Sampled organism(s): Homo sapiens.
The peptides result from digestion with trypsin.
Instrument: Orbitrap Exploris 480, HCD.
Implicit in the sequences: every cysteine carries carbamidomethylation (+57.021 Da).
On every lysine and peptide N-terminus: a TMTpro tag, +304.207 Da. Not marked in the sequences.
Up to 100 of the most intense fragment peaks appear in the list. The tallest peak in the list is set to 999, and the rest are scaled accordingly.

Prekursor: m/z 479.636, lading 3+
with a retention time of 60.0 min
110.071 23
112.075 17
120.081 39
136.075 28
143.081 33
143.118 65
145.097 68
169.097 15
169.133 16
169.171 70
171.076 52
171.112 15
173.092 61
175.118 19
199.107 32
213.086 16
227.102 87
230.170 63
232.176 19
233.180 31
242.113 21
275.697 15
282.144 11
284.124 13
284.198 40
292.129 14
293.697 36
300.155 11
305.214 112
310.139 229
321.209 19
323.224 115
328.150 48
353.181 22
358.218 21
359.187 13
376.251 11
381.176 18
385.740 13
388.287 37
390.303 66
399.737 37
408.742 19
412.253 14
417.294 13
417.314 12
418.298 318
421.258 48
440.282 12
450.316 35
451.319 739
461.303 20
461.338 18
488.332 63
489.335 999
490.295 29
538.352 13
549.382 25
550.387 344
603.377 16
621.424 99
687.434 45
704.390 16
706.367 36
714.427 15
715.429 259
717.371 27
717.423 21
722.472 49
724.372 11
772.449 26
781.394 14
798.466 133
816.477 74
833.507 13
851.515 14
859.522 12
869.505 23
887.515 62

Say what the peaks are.
  143.118 internal-AV-CO
  145.097 internal-TA-CO
  169.097 internal-AP
  171.112 internal-AV
  173.092 internal-TA
  199.107 internal-PE-CO
  227.102 internal-PE
  275.697 y2^2
  305.214 whole tag
  310.139 internal-PET-H2O
  328.150 internal-PET
  390.303 a1
  418.298 b1
  451.319 y1
  461.338 a2
  489.335 b2
  550.387 y2
  621.424 y3
  687.434 a4
  715.429 b4
  722.472 y4
  798.466 b5-H2O
  816.477 b5
  833.507 y5-H2O
  851.515 y5
  859.522 a6
  869.505 b6-H2O
  887.515 b6

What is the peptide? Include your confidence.
IAPETAVK
How sure: confident, 99%
Other candidates: none

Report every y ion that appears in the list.
y1, y2, y3, y4 and y5.